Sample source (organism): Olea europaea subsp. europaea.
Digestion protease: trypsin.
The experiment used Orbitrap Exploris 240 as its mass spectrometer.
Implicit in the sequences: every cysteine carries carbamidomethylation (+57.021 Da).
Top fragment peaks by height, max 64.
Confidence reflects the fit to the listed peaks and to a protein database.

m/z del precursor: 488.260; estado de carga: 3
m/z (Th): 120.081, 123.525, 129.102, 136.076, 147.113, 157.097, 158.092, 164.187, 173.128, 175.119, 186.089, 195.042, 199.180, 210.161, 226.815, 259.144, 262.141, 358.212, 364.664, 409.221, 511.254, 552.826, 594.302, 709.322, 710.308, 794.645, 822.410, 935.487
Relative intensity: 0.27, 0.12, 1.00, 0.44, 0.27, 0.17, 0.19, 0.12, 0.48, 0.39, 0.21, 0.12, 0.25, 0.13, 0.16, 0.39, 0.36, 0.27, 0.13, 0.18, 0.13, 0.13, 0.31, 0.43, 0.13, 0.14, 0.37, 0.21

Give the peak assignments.
129.102 -> a2; 136.076 -> imm Y; 157.097 -> b2; 158.092 -> y1-NH3; 175.119 -> y1; 186.089 -> int AN; 409.221 -> y3; 511.254 -> b6-NH3; 594.302 -> y5; 709.322 -> y6; 822.410 -> y7; 935.487 -> y8

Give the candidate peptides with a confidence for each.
{"GVSANVLLDNAAYR": "confident, 99%"}

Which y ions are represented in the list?
y1, y3, y5, y6, y7 and y8.

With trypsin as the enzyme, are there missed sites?
Missed cleavages: none.

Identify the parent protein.
Bark storage A (OLEA9_A058884, A0A8S0S074), residues 262 to 275; it is shared, with other genes numbering 1.

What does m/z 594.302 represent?
At m/z 594.302 the ion is y5, which denotes the last 5 residues (NAAYR), charge 1+.